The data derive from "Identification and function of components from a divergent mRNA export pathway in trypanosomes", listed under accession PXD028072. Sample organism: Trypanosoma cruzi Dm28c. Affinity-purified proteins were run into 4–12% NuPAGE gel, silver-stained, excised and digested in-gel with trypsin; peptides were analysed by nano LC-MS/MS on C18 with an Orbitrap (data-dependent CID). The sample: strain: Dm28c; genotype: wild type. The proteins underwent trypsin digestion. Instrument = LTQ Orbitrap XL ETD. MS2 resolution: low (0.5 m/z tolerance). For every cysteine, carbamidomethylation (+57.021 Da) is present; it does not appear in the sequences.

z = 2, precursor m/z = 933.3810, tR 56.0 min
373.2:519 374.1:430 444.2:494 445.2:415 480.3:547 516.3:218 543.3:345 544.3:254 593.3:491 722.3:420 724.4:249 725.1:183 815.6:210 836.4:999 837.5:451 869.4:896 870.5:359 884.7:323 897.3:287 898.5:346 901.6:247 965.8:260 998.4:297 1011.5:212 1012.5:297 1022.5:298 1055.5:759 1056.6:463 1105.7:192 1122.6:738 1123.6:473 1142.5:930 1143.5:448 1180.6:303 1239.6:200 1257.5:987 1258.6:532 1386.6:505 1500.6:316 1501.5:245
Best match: MSFNEDSGEFEIDSMK
Probability: 99%
Formula: C78H116N18O31S2; Calculated monoisotopic mass: 1864.7495 Da; Mass error: -1.1 ppm; Matched intensity: 50%; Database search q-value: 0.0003; Neutral mass: 1864.747 Da; Order taken from the database: M1-F3, I12-K16
Fragment annotation:
480.3 y4 or b4
593.3 y5
722.3 y6
724.4 b6
815.6 y14-H2O++
869.4 y7
870.5 y7 13C
998.4 y8
1055.5 y9
1056.6 y9 13C
1142.5 y10
1143.5 y10 13C
1239.6 y11-H2O
1257.5 y11
1258.6 y11 13C
1386.6 y12
1500.6 y13